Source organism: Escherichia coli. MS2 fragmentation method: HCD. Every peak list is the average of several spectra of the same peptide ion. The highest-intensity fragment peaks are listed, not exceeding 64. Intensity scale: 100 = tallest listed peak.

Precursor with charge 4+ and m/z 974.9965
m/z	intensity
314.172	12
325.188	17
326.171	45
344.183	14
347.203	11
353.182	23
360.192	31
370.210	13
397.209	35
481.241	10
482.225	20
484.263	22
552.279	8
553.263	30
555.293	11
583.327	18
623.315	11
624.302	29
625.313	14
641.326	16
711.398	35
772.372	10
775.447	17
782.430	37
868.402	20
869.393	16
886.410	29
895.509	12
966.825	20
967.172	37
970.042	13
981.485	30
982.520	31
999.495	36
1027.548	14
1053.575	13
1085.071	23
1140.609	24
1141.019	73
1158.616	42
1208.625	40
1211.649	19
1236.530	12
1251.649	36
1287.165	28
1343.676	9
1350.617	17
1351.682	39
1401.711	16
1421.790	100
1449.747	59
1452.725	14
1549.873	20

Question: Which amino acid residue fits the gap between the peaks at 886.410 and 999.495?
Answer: That is a gap of 113.085, so it matches leucine or isoleucine (L/I) (residue mass 113.084).

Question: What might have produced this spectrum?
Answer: QQIEAAMGGLPVEAWFDDFEIKPLASASIAQVHTAR
Assignment confidence: confident, 99%
Other contenders: none close

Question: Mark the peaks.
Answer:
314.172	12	int IEA
325.188	17	int GGLP
326.171	45	int PVE
344.183	14	?
347.203	11	y(3)
353.182	23	b(3)-NH3
360.192	31	?
370.210	13	b(3)
397.209	35	int PVEA
481.241	10	b(4)-H2O
482.225	20	b(4)-NH3
484.263	22	y(4)
552.279	8	b(5)-H2O
553.263	30	b(5)-NH3
555.293	11	?
583.327	18	y(5)
623.315	11	b(6)-H2O
624.302	29	b(6)-NH3
625.313	14	b(6)-NH3 M+1
641.326	16	b(6)
711.398	35	y(6)
772.372	10	b(7)
775.447	17	y(15) 2+
782.430	37	y(7)
868.402	20	b(9)-H2O
869.393	16	b(9)-NH3
886.410	29	b(9)
895.509	12	y(8)
966.825	20	y(26) 3+
967.172	37	y(26) 3+ M+1
970.042	13	y(18) 2+
981.485	30	b(10)-H2O
982.520	31	?
999.495	36	b(10)
1027.548	14	y(19) 2+
1053.575	13	y(10)
1085.071	23	y(20) 2+
1140.609	24	y(11)
1141.019	73	?
1158.616	42	y(21) 2+
1208.625	40	?
1211.649	19	y(12)
1236.530	12	?
1251.649	36	y(22) 2+
1287.165	28	?
1343.676	9	b(24) 2+
1350.617	17	?
1351.682	39	y(24) 2+
1401.711	16	?
1421.790	100	y(14)
1449.747	59	y(26) 2+
1452.725	14	?
1549.873	20	y(15)

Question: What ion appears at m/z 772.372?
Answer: At m/z 772.372: b(7), corresponding to the first 7 residues (QQIEAAM), charge 1+.

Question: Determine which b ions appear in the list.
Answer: b3, b6, b7, b9, b10 and b24.